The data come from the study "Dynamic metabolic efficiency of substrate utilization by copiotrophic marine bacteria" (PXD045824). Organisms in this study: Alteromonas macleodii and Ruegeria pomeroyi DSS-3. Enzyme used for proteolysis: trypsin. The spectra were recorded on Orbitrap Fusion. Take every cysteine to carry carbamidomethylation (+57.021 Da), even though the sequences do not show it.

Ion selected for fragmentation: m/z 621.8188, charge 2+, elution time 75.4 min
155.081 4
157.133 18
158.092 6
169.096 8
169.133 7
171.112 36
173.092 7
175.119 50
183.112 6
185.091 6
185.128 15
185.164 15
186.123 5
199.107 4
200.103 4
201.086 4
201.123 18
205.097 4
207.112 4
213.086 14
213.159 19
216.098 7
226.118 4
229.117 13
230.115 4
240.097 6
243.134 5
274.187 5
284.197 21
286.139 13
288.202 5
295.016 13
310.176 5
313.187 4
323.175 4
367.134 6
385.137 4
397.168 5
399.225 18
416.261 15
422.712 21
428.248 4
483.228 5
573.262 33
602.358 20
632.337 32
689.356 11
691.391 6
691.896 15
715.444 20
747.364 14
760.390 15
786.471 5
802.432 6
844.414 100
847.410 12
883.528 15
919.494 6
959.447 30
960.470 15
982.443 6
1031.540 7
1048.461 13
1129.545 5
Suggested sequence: LGIDPDSEIGAR, secure
Error: -1.7 ppm
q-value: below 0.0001
Source protein: Sulfatase family protein (SPOA0121, Q5LLA5)
Organism: Ruegeria pomeroyi
Residues whose order the peaks leave open: S7-E8, I9-A11
Peak assignments: 158.092 (y1-17); 171.112 (b2); 175.119 (y1); 185.091 (int DP-28); 201.123 (int ID-28); 213.086 (int DP); 229.117 (int ID); 243.134 (int EI); 284.197 (b3); 286.139 (int GID); 399.225 (b4); 416.261 (y4); 422.712 (y8^2); 632.337 (y6); 747.364 (y7); 844.414 (y8); 959.447 (y9); 1129.545 (y11)